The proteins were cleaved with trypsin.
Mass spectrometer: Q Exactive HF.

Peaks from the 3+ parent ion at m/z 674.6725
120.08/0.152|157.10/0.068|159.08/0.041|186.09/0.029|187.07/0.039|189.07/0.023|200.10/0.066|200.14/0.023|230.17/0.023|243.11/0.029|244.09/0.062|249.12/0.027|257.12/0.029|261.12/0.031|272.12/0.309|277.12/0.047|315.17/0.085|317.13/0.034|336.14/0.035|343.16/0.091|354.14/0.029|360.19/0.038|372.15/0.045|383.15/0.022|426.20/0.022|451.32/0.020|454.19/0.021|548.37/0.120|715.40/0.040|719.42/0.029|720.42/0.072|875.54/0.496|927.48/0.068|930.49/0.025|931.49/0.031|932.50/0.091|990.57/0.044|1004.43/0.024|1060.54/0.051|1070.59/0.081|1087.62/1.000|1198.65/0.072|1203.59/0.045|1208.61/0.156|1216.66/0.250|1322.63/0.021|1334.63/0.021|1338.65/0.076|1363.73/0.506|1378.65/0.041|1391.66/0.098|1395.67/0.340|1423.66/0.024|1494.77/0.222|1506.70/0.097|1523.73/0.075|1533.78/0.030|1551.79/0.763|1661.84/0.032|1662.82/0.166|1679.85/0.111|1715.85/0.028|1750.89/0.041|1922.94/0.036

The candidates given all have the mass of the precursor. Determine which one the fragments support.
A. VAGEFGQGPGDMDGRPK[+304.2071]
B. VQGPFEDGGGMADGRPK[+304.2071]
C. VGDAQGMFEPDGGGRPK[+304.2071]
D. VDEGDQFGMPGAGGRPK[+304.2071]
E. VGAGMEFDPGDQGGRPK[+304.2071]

It's C: VGDAQGMFEPDGGGRPK[+304.2071].

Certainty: 99%
Matched peaks:
ion	m/z
y8	1087.62
y12	1551.79
y10	1363.73
y6	875.54
b3	272.12
y9	1216.66
y11	1494.77
y13-NH3	1662.82
immonium F	120.08
y2	548.37
y13	1679.85
b4	343.16
a4	315.17
y8-NH3	1070.59
y9-H2O	1198.65
b2	157.10
internal-AQ	200.10
internal-GDA	244.09
internal-FE	277.12
internal-GDAQ	372.15
y7	990.57
internal-DA-CO	159.08
y14	1750.89
internal-DA	187.07
y16	1922.94
internal-GMF	336.14
internal-QGM	317.13
y13-H2O	1661.84
y12-H2O	1533.78
internal-QG	186.09
internal-AQG	257.12
internal-FE-CO	249.12
internal-GM	189.07
b5-NH3	454.19
y1	451.32